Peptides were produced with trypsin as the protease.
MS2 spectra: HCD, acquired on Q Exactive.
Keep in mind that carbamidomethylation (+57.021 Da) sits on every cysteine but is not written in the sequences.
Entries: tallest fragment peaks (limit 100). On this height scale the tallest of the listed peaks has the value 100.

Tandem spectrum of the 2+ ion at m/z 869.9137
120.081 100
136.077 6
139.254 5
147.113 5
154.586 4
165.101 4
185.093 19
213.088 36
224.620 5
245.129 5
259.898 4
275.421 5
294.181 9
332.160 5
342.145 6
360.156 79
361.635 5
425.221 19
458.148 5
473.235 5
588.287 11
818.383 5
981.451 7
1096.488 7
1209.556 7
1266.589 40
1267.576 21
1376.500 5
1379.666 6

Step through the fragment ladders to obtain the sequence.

The precursor ion at m/z 869.9137 carries charge 2+, so its neutral mass is 1737.813 Da.

Reading the y ions from the C-terminus, with water plus a proton (19.018) as the start:
y1 147.113: +128.095 = K
y2 294.181: +147.068 = F
y3 425.221: +131.040 = M
y4 588.287: +163.066 = Y
y6 818.383: +230.096 = possibly E + T, or M + V
y7 981.451: +163.068 = Y
y8 1096.488: +115.037 = D
y9 1209.556: +113.068 = L/I
y10 1266.589: +57.033 = G
y11 1379.666: +113.077 = L/I
Between the last y ion and the whole peptide (MH+): 359.15 = an unassigned stretch

b ions in order from the N-terminus, measured from a proton (1.007):
b2 213.088: +212.081 = possibly D + P
b3 360.156: +147.068 = F
b4 473.235: +113.079 = L/I

Result: <gap 212.081>FLGLDY<gap 230.096>YMFK, incomplete where a mass is shown. Read L as L or I.

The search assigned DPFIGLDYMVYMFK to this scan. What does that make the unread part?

DP weighs 212.080, for the gap of 212.081.
MV weighs 230.109, for the gap of 230.096.
Peptide mass: 1737.815 Da (calculated).

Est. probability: 0.99
Peak assignments:
| m/z | ion |
|---|---|
| 147.113 | y1 +K |
| 294.181 | y2 +F |
| 425.221 | y3 +M |
| 588.287 | y4 +Y |
| 818.383 | y6 +MV |
| 981.451 | y7 +Y |
| 1096.488 | y8 +D |
| 1209.556 | y9 +L |
| 1266.589 | y10 +G |
| 1379.666 | y11 +I |
| 213.088 | b2 +DP |
| 360.156 | b3 +F |
| 473.235 | b4 +I |
| 342.145 | b3-H2O |
| 185.093 | a2 |
| 332.160 | a3 |
| 245.129 | int PF |
| 120.081 | imm(F) |
| 136.077 | imm(Y) |